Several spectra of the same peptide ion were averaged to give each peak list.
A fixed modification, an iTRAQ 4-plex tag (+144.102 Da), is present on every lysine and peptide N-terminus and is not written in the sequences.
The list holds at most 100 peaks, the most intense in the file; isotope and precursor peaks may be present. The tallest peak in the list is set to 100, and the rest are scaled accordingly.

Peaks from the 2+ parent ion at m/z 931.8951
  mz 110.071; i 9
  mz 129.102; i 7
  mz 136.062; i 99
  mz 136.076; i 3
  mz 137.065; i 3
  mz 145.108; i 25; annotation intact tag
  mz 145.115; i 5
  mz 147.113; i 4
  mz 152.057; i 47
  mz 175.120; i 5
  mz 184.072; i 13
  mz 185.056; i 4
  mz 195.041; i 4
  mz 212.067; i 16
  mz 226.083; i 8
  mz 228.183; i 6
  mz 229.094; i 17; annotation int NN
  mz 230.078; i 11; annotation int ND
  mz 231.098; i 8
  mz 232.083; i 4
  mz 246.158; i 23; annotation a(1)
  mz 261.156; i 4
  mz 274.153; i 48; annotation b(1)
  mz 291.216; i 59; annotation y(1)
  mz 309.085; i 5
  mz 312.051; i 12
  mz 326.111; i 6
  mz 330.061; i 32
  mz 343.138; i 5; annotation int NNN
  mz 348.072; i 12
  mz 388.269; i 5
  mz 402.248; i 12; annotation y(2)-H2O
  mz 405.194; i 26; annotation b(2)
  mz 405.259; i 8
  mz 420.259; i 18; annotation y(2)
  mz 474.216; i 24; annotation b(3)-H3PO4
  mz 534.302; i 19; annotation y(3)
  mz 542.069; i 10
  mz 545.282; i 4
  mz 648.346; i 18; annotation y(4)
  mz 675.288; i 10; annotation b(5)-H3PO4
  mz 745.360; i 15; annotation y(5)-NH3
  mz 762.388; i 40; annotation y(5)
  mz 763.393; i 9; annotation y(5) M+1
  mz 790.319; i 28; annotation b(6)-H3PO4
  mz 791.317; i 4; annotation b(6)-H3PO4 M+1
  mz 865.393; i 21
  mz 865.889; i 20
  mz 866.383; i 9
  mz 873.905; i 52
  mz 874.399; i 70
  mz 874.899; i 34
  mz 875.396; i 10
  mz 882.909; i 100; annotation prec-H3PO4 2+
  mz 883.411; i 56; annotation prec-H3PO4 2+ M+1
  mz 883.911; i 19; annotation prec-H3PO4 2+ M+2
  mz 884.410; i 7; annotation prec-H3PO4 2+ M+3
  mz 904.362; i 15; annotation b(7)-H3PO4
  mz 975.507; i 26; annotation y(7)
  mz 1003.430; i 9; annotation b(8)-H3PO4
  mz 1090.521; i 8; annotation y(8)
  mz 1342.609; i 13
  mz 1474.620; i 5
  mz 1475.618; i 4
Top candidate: EMS[Phospho]SNDNVNNNEK
Confidence: moderate
Close rivals: EMSS[Phospho]NDNVNNNEK - very low
The peaks do not settle the modification site.

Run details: Origin (species): Plasmodium falciparum. Fragmentation technique: HCD.